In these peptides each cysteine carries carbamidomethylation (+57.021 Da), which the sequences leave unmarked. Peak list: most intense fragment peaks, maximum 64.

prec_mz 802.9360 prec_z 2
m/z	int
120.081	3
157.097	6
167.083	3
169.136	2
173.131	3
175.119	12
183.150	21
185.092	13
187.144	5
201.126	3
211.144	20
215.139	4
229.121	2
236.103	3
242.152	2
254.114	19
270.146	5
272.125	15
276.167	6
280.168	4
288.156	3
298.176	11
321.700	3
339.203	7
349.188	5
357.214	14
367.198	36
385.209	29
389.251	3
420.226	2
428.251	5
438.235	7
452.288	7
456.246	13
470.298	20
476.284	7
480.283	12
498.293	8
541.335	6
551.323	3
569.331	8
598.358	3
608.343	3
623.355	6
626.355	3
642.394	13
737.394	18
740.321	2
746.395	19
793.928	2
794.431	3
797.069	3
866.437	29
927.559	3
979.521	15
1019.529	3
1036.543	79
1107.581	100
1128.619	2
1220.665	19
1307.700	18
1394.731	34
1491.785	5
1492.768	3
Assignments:
120.081,Imm-F
157.097,internal PS-CO
167.083,internal PS-H2O
173.131,internal SI-CO
175.119,y1
183.150,a2
185.092,internal PS
187.144,internal LT-CO
201.126,internal SI
211.144,b2
215.139,internal LT
242.152,internal IAG
254.114,internal PSS-H2O
270.146,internal SSI-H2O
272.125,internal PSS
276.167,y2
280.168,b3-H2O
288.156,internal SSI
298.176,b3
357.214,a4
367.198,b4-H2O
385.209,b4
389.251,y3
456.246,internal PSSIA
470.298,a5
476.284,y4
480.283,b5-H2O
498.293,b5
541.335,a6
551.323,b6-H2O
569.331,b6
598.358,a7
608.343,b7-H2O
623.355,y5
626.355,b7
737.394,y6
746.395,y14²⁺
793.928,prec-H2O²⁺
794.431,prec-NH3²⁺
866.437,y7
979.521,y8
1036.543,y9
1107.581,y10
1220.665,y11
1307.700,y12
1394.731,y13
1491.785,y14
Sequences that fit:
* LPSSIAGLENFSLTR (confident, 99%)
Elemental formula: C71H117N19O23
Mass error: +0.3 ppm
Intensity explained: 90%
Cleavages seen: 14 of 14
From protein: DUF1013 domain-containing protein (Pden_2258, A1B4A6)
Residues: 204-218
Order not fixed by the main ion series: none

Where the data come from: Origin (species): Paracoccus denitrificans PD1222. Sample conditions: strain: PD1222; material: cells; time: mid-exponential phase; extract: SDS lysate, tryptic peptides (SP3). Proteolysis: trypsin. The mass spectrometer used for acquisition was Q Exactive.